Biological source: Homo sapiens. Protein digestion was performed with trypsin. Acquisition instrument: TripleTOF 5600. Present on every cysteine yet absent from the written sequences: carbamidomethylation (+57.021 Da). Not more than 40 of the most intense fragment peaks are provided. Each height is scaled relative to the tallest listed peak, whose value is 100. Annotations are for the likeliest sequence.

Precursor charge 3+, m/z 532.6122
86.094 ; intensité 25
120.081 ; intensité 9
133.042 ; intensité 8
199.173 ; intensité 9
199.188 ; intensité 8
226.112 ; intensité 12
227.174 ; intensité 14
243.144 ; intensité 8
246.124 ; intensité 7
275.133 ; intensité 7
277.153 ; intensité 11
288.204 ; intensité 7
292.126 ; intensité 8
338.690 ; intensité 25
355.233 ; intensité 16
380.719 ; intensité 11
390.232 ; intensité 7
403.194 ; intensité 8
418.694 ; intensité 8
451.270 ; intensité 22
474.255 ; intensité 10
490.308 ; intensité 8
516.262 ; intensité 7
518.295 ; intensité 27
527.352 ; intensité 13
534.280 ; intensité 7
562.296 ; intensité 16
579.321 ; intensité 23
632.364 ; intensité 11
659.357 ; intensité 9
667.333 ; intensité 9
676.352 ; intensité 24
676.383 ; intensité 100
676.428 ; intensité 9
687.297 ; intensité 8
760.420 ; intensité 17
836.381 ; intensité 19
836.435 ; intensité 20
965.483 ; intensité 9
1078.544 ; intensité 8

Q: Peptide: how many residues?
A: Number of residues: 12.

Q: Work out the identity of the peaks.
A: y2 (288.204); y3 (451.270); y4 (579.321); y5 (676.383); y5++ (338.690); y8 (1078.544); b2 (227.174); b3 (355.233); b4 (518.295); b6 (760.420); y4-NH3 (562.296); y5-NH3 (659.357); int YL (277.153); int QY (292.126); Imm-L/I (86.094); Imm-C(cam) (133.042)

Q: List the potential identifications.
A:
1. ILQYLECPQYLR | 0.99

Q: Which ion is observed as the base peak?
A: Peak m/z 676.383 -> y5: the last 5 residues (PQYLR), charge 1+.

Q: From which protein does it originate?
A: 28S rRNA (uridine-N(3))-methyltransferase (SPOUT1, Q5T280), residues 145 to 156.